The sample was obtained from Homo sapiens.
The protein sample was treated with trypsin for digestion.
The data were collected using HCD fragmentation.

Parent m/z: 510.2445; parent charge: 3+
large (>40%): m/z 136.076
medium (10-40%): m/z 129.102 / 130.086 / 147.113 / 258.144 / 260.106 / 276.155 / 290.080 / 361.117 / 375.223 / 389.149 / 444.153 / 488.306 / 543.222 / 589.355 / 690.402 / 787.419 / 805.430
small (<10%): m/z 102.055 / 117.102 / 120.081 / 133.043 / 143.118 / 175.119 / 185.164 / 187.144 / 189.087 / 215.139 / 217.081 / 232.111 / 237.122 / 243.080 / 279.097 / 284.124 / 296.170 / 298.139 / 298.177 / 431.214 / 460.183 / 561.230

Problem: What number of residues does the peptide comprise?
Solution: 13 residues.

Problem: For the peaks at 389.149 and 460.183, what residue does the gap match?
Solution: The difference is 71.034, which corresponds to alanine (A), residue mass 71.037.

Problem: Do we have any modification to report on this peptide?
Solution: Yes. Modification entry: carbamidomethylation on C2.

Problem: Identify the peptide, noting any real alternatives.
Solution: VC[Carbamidomethyl]EATYDTTLVEK (secure, 99%)

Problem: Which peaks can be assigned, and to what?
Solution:
102.055 Imm-E
129.102 y(1)-H2O
130.086 y(1)-NH3
133.043 Imm-C(cam)
136.076 Imm-Y
147.113 y(1)
187.144 internal-TL-CO
189.087 internal-DT-CO
215.139 internal-TL
217.081 internal-DT
232.111 a(2)
258.144 y(2)-H2O
260.106 b(2)
276.155 y(2)
279.097 internal-YD
290.080 internal-C[Carbamidomethyl]E
361.117 internal-C[Carbamidomethyl]EA
375.223 y(3)
389.149 b(3)
431.214 internal-DTTL
460.183 b(4)
488.306 y(4)
543.222 b(5)-H2O
561.230 b(5)
589.355 y(5)
690.402 y(6)
787.419 y(7)-H2O
805.430 y(7)